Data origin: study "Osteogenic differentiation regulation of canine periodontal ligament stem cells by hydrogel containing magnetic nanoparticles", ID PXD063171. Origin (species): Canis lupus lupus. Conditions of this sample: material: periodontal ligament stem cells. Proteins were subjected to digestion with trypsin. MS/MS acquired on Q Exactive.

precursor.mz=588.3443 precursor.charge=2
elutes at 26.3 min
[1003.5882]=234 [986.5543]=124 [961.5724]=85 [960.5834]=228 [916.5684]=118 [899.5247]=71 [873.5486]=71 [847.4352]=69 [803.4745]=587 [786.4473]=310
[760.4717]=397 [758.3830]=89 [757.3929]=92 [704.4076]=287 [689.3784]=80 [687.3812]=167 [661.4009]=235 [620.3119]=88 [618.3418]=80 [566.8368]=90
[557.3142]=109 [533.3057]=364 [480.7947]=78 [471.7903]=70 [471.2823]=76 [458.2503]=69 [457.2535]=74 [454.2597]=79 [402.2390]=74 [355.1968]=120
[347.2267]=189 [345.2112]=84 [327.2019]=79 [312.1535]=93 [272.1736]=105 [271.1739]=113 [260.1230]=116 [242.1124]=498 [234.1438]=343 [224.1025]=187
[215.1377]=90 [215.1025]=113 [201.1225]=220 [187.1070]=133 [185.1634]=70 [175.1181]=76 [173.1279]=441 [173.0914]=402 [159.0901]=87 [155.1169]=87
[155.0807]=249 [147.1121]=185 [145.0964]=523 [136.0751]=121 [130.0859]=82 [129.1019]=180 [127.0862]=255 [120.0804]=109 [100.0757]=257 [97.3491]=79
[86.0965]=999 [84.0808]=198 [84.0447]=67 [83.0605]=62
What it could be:
1. ATSIVK(+43.01)WISK (0.90)
Modifications: carbamylation on K6; Formula: C54H90N14O15; Precursor error: +2.6 ppm; Intensity explained: 64%; Protein match: Alpha-2-macroglobulin (A2M, Q7SIH1); Taxon: Bos taurus; Precursor neutral mass: 1174.674 Da; Order not shown by the fragments: A1-T2
Interpreted peaks: 84.0808 [immonium K-NH3]; 86.0965 [immonium L/I]; 129.1019 [y1-H2O]; 130.0859 [y1-NH3]; 145.0964 [a2]; 147.1121 [y1]; 155.0807 [b2-H2O]; 159.0901 [immonium W]; 173.0914 [b2]; 173.1279 [int(SI-CO)]; 201.1225 [int(SI)]; 234.1438 [y2]; 242.1124 [b3-H2O]; 260.1230 [b3]; 271.1739 [int(VK(+43.01))]; 347.2267 [y3]; 355.1968 [b4-H2O]; 402.2390 [y6++]; 454.2597 [b5-H2O]; 457.2535 [int(VK(+43.01)W)]; 533.3057 [y4]; 687.3812 [y5-NH3]; 704.4076 [y5]; 786.4473 [y6-NH3]; 803.4745 [y6]; 899.5247 [y7-NH3]; 986.5543 [y8-NH3]; 1003.5882 [y8]